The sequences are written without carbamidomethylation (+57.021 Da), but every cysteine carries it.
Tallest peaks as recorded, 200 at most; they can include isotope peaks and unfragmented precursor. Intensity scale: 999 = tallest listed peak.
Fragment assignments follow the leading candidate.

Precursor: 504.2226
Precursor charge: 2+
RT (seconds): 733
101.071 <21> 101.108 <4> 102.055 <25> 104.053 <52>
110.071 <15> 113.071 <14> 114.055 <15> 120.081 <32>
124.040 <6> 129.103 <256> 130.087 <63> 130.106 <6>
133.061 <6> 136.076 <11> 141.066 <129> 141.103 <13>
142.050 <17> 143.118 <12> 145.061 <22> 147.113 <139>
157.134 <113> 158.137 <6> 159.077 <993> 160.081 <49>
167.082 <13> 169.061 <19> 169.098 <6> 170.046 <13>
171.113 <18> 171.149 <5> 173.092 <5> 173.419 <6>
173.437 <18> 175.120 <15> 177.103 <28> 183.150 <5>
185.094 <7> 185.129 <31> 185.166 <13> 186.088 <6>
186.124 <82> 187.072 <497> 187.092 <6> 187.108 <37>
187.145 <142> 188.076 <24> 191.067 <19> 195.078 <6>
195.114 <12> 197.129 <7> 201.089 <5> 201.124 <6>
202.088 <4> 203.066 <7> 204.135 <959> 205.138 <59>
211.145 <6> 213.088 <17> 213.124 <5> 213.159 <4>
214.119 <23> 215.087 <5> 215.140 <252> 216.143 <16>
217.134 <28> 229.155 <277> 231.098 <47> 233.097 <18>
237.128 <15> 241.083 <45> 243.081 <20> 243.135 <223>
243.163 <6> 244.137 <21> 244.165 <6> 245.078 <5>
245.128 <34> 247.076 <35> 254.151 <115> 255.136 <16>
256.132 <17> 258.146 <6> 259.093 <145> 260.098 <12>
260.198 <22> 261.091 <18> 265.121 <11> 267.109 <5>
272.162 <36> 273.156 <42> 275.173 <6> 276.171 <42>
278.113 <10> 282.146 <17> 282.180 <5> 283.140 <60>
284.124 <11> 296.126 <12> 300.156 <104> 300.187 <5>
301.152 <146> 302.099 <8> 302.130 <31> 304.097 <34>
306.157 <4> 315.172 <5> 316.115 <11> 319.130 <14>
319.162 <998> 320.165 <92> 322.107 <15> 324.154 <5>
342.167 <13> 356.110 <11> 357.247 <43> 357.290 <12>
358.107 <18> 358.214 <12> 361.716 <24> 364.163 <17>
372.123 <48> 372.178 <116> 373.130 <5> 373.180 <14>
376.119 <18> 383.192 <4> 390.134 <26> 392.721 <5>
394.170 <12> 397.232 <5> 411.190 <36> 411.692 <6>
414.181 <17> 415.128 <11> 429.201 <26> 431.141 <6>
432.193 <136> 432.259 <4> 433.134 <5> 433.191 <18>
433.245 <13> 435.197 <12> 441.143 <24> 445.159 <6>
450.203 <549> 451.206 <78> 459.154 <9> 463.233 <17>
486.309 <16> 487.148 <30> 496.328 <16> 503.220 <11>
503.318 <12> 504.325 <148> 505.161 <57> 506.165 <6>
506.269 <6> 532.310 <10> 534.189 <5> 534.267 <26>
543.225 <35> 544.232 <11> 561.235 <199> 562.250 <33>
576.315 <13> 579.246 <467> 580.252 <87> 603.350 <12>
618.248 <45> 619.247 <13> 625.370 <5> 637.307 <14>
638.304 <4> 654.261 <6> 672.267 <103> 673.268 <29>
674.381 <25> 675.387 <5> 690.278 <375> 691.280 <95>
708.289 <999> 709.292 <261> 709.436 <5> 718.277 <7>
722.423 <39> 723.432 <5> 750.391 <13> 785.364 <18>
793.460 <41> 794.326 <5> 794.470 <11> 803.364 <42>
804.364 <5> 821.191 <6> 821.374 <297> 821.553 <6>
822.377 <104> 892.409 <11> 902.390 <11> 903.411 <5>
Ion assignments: 147.113: y1, 204.135: y2, 319.162: y3, 450.203: y4, 579.246: y5, 708.289: y6, 821.374: y7, 411.190: y7²⁺, 892.409: y8, 187.072: b2, 300.156: b3, 429.201: b4, 129.103: y1-H2O, 130.087: y1-NH3, 186.124: y2-H2O, 187.108: y2-NH3, 301.152: y3-H2O, 432.193: y4-H2O, 561.235: y5-H2O, 690.278: y6-H2O, 803.364: y7-H2O, 169.061: b2-H2O, 282.146: b3-H2O, 159.077: a2, 272.162: a3, 157.134: int. AI-CO, 185.129: int. AI, 215.140: int. IE-CO, 231.098: int. EE-CO, 233.097: int. EM-CO, 241.083: int. EE-H2O, 243.081: int. EM-H2O, 243.135: int. IE, 247.076: int. MN[Deamidated], 259.093: int. EE, 261.091: int. EM, 304.097: int. MN[Deamidated]G, 358.107: int. EMN[Deamidated]-H2O, 372.123: int. EEM-H2O, 372.178: int. IEE, 376.119: int. EMN[Deamidated], 390.134: int. EEM, 503.220: int. IEEM, 505.161: int. EEMN[Deamidated], 101.108: immonium K, 102.055: immonium E, 104.053: immonium M, 130.106: y1-H2O+i, 158.137: int. AI-CO+i, 160.081: a2+i, 205.138: y2+i, 216.143: int. IE-CO+i, 244.137: int. IE+i, 260.098: int. EE+i, 320.165: y3+i, 373.130: int. EEM-H2O+i, 373.180: int. IEE+i, 411.692: y7²⁺+i, 451.206: y4+i, 506.165: int. EEMN[Deamidated]+i, 580.252: y5+i, 691.280: y6-H2O+i, 709.292: y6+i, 804.364: y7-H2O+i, 822.377: y7+i
Candidate peptides:
  DAIEEMN[Deamidated]GK | high
Modifications: deamidation on N7 | Molecular formula: C40H66N10O18S | Calculated monoisotopic mass: 1006.4277 Da | Precursor error: +2.9 ppm | Bonds covered: 8 of 8 | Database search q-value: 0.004 | Order not shown by the fragments: none

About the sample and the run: The sample analysed here came from Arabidopsis thaliana. Experimental condition: strain: T87 cell line; material: cultured cells; genotype: stably expressing 3xFLAG-10xHis-NRPE1 and GFP; extract: anti-FLAG affinity purified Pol V complex; medium: JPL3 medium. Cleaved with trypsin. For these measurements the instrument was Q Exactive and fragmentation was done by HCD.